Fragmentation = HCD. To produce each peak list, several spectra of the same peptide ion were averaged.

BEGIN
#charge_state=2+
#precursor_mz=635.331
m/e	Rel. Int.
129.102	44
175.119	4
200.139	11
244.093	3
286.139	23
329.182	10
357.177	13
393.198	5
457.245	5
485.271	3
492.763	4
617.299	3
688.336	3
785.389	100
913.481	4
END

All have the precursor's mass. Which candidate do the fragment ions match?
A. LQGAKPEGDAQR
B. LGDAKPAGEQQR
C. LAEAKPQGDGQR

Candidate B: LGDAKPAGEQQR.

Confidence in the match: 99%
What each peak is:
* 175.12 = y_1+
* 200.14 = AK internal
* 244.09 = GDA internal
* 286.14 = b_3+
* 329.18 = a_4+
* 357.18 = b_4+
* 393.20 = y_7++
* 457.25 = y_8++
* 485.27 = b_5+
* 492.76 = y_9++
* 617.30 = y_5+
* 688.34 = y_6+
* 785.39 = y_7+
* 913.48 = y_8+